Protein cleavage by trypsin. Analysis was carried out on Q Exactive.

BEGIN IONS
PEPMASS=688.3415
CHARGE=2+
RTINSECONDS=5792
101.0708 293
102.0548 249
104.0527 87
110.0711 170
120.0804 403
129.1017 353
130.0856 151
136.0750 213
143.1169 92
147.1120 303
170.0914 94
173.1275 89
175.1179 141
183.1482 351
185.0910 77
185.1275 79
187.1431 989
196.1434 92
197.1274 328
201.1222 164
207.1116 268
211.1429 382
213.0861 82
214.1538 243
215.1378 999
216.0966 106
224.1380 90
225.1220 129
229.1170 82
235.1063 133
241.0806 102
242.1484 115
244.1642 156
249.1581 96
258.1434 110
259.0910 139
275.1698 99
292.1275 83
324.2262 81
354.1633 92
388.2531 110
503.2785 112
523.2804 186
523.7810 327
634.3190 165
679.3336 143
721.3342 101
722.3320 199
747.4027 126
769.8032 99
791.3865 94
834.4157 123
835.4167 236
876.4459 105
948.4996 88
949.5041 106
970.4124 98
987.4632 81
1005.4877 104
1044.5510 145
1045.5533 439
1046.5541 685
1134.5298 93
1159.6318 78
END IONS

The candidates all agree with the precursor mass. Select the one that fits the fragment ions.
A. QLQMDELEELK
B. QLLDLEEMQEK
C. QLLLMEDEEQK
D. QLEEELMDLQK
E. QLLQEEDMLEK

Answer: D
Matched ions (b and y): 4 for A, 3 for B, 4 for C, 10 for D and 4 for E.

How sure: 0.99
Interpreted peaks:
147.11 → y1
275.17 → y2
388.25 → y3
503.28 → y4
634.32 → y5
747.40 → y6
876.45 → y7
1005.49 → y8
1134.53 → y9
242.15 → b2
129.10 → y1-H2O
130.09 → y1-NH3
258.14 → y2-NH3
224.14 → b2-H2O
225.12 → b2-NH3
354.16 → b3-NH3
970.41 → b8-H2O
101.07 → a1
214.15 → a2
679.33 → precursor-H2O(2+)
102.05 → imm(E)
104.05 → imm(M)